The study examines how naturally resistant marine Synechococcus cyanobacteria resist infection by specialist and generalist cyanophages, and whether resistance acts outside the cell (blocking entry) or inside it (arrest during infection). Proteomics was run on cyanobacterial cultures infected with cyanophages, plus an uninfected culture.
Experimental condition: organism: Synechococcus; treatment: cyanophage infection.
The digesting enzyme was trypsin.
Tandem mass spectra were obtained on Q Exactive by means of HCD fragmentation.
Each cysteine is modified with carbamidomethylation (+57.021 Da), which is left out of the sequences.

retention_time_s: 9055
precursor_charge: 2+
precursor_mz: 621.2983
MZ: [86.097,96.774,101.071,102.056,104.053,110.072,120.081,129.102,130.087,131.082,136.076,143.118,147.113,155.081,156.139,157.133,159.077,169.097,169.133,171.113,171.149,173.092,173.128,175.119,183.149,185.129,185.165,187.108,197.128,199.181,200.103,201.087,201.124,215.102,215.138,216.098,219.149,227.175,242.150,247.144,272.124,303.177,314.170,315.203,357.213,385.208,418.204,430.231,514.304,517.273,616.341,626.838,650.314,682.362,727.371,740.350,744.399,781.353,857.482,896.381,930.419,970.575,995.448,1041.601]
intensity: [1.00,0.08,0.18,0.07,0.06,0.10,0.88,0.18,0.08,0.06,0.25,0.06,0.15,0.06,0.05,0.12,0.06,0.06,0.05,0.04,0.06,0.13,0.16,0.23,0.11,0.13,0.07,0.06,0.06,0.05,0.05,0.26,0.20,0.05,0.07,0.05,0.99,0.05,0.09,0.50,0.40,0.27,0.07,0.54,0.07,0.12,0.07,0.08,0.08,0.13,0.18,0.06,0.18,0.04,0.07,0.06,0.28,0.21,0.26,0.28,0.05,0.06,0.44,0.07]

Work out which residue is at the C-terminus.
Residue: lysine (K).

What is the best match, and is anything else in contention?
  FVVDMGFDPSK - high

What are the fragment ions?
a2 = 219.149; Imm-F = 120.081; b2 = 247.144; y9 = 995.448; y8 = 896.381; y7 = 781.353; y1-H2O = 129.102; y6 = 650.314; y1 = 147.113; y1-NH3 = 130.087; y3-NH3 = 314.170; Imm-M = 104.053

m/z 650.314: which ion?
At m/z 650.314: y6, corresponding to the last 6 residues (GFDPSK), charge 1+.

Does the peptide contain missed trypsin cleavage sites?
There are none.

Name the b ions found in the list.
b2.